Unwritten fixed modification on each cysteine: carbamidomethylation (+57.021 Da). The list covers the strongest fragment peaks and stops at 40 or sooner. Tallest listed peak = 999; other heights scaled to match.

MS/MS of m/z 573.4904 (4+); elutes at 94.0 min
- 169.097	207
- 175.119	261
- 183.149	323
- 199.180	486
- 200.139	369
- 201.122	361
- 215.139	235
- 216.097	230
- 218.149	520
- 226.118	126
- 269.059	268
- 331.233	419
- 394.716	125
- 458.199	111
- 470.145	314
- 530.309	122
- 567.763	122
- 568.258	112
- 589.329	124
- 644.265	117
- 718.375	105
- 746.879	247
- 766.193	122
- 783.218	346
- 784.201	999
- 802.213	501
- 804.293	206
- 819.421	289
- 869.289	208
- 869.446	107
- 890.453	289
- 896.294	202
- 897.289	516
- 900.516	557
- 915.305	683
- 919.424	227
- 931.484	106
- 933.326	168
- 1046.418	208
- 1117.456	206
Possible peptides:
* (carb)-ECCHGDLLECADDRADLAK	tentative
Assignments:
- 169.097	207 ?
- 175.119	261 ?
- 183.149	323 ?
- 199.180	486 ?
- 200.139	369 y2-H2O
- 201.122	361 y2-NH3
- 215.139	235 ?
- 216.097	230 ?
- 218.149	520 y2
- 226.118	126 ?
- 269.059	268 ?
- 331.233	419 y3
- 394.716	125 y7^2+
- 458.199	111 int ADDR
- 470.145	314 int CHGD
- 530.309	122 ?
- 567.763	122 y10^2+
- 568.258	112 ?
- 589.329	124 ?
- 644.265	117 ?
- 718.375	105 ?
- 746.879	247 ?
- 766.193	122 ?
- 783.218	346 ?
- 784.201	999 b6-H2O
- 802.213	501 b6
- 804.293	206 ?
- 819.421	289 ?
- 869.289	208 ?
- 869.446	107 ?
- 890.453	289 ?
- 896.294	202 ?
- 897.289	516 b7-H2O
- 900.516	557 ?
- 915.305	683 b7
- 919.424	227 ?
- 931.484	106 ?
- 933.326	168 ?
- 1046.418	208 ?
- 1117.456	206 ?

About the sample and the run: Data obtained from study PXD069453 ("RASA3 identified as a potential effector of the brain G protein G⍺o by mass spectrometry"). Sample origin: Mus musculus. Sample details: material: whole brain lysate immunoprecipitate; treatment: anti-Gαo IP, GTPγS; dose: 100 µM nucleotide; extract: gel plug in-gel tryptic digest. Protease: trypsin. MS/MS on Q Exactive Plus, fragmentation by HCD.